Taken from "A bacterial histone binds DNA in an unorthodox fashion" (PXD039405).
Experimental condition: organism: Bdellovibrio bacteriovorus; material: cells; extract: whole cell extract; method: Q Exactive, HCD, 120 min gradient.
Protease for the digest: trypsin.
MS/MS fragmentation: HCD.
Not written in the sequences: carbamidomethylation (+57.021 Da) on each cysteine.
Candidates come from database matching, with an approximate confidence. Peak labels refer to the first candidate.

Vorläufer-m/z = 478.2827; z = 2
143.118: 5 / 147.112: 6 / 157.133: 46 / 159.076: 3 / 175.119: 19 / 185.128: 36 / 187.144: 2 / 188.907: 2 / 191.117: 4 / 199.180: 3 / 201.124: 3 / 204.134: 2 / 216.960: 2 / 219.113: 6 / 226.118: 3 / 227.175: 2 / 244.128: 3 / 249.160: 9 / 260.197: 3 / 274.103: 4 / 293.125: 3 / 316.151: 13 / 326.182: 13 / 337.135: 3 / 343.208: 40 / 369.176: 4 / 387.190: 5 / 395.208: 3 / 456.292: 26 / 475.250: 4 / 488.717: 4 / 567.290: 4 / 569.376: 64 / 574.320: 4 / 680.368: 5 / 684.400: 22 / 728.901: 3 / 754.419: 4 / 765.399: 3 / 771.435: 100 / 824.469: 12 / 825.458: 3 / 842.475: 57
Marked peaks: 175.12: y1 +R, 343.21: y3 +PA, 456.29: y4 +L, 569.38: y5 +L, 684.40: y6 +D, 771.44: y7 +S, 842.48: y8 +A, 185.13: b2 +IA, 387.19: b4 +SD, 326.18: y3-NH3, 824.47: y8-H2O, 369.18: b4-H2O, 157.13: a2, 159.08: int AS, 199.18: int LL-CO, 227.18: int LL, 274.10: int ASD, 316.15: int SDL
Possible sequences:
- IASDLLPAR	high
Elemental formula: C42H74N12O13; Calculated monoisotopic mass: 954.5498 Da; Share of listed intensity explained: 83%; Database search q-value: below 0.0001; Protein match: Adenine deaminase (ade, Q6MJY0); Residues: 11-19; Organism: Bdellovibrio bacteriovorus